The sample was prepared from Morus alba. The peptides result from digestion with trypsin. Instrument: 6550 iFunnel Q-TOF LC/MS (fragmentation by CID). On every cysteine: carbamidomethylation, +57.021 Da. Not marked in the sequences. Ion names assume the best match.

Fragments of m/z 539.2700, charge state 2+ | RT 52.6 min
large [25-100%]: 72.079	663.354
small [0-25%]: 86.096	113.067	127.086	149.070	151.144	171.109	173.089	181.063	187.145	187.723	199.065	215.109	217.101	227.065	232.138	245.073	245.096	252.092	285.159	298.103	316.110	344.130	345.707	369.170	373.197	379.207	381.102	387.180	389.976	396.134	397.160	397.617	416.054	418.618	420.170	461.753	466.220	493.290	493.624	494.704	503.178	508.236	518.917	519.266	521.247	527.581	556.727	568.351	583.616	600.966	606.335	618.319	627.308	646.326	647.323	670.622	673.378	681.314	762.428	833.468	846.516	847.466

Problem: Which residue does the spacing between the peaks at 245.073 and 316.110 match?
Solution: Here the gap is 71.037, a match for alanine (A) with its residue mass of 71.037.

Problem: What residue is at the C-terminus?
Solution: Arginine, written R.

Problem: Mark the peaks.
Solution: y2 232.14 | y3 379.21 | y5 606.34 | y6 663.35 | y7 762.43 | y8 833.47 | b2 245.07 | b3 316.11 | y6-NH3 646.33 | y7-NH3^2+ 373.20 | b2-H2O 227.07 | b3-H2O 298.10 | b7-H2O 681.31 | V immonium 72.08 | L/I immonium 86.10

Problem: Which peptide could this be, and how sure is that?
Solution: EDAVGNIFGR (99%)

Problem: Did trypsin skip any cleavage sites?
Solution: There are none.